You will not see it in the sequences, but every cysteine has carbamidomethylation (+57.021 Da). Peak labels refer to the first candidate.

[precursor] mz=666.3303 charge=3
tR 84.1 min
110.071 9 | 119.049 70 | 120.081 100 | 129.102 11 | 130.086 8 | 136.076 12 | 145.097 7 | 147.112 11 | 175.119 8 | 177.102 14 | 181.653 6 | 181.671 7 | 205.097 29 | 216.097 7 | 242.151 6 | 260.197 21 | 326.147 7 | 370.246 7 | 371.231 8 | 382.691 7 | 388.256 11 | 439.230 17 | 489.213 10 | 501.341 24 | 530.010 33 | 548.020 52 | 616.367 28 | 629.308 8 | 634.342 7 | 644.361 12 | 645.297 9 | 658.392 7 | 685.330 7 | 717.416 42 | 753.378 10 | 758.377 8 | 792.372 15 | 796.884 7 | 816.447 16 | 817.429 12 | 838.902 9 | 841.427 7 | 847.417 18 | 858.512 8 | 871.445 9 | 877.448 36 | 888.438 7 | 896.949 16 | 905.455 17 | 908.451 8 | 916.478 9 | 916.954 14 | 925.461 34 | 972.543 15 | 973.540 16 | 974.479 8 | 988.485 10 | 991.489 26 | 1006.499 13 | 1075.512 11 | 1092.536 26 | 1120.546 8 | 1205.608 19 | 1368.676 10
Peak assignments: 147.112 y1 +K | 260.197 y2 +I | 388.256 y3 +Q | 501.341 y4 +L | 616.367 y5 +D | 717.416 y6 +T | 877.448 y7 +C | 439.230 y7++ | 991.489 y8 +N | 1092.536 y9 +T | 1205.608 y10 +L | 1368.676 y11 +Y | 753.378 y12++ +H | 796.884 y13++ +S | 847.417 y14++ +T | 896.949 y15++ +V | 925.461 y16++ +G | 205.097 b2 +FG | 629.308 b6 | 792.372 b7 +Y | 905.455 b8 +L | 1006.499 b9 +T | 1120.546 b10 +N | 129.102 y1-H2O | 130.086 y1-NH3 | 370.246 y3-H2O | 371.231 y3-NH3 | 1075.512 y9-NH3 | 838.902 y14-NH3++ | 888.438 y15-NH3++ | 916.954 y16-NH3++ | 988.485 b9-H2O | 177.102 a2 | 216.097 internal TN | 242.151 internal LQ | 326.147 internal TSH | 489.213 internal TSHY | 110.071 imm. H | 120.081 imm. F | 136.076 imm. Y
Peptide candidates: {"FGVTSHYLTNCTDLQIK": 0.99}
Mods: only the fixed ones
Error: -1.7 ppm
Share of listed intensity explained: 66%
Cleavages seen: 16 of 16
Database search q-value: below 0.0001
Species: Mycobacterium tuberculosis
Measured neutral mass: 1995.969 Da
Order not fixed by the main ion series: none

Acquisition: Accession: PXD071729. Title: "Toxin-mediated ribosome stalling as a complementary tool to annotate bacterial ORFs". The sample was sourced from Mycobacterium tuberculosis H37Rv. The protease used was trypsin. Instrument | Orbitrap Eclipse.